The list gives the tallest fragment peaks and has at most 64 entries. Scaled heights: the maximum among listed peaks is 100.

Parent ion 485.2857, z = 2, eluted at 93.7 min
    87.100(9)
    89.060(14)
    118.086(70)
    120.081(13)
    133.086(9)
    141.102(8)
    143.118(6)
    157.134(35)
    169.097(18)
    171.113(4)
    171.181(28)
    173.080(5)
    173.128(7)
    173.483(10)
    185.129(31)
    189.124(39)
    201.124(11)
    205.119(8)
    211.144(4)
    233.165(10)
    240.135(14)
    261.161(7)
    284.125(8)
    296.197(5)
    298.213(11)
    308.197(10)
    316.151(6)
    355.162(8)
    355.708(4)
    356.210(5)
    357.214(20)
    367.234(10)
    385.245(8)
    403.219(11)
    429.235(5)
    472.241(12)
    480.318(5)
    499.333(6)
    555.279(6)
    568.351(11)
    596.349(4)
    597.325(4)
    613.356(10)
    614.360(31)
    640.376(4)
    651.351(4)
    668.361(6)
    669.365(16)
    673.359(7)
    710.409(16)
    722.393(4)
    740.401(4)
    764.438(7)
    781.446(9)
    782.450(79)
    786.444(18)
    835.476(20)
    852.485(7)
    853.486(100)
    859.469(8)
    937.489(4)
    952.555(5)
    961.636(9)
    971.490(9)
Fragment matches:
y1 +V 118.086
y2 +A 189.124
y4 +PA 357.214
y5 +D 472.241
b2 +AL 185.129
b3 +L 298.213
b4 +S 385.245
b6 +LD 613.356
b7 +P 710.409
b8 +A 781.446
b9 +A 852.485
y2-18 171.113
b4-18 367.234
b5-18 480.318
a2 157.134
int(PAA) 240.135
int(DPA) 284.125
int(SLD) 316.151
int(DPAA) 355.162
int(LSLD) 429.235
Ranked matches:
  ALLSLDPAAV [99%]
Modifications: none; Elemental formula: C44H76N10O14; Monoisotopic mass: 968.5542 Da; Mass error: +2.7 ppm; Bond coverage: 8 of 9; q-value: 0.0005; Neutral mass: 968.557 Da; Residues the ladder does not order: A1-L2

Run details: Material from Homo sapiens was analysed. Conditions of this sample: run type: fraction series; strain: SK-N-MC expressing HLA-A*02:01; material: cells; health: Ewing sarcoma; treatment: untreated; extract: HLA class I peptides (bb7.2 immunoprecipitation); fraction: 8. No enzymatic digestion preceded the measurement of these peptides. Spectra from Orbitrap Fusion.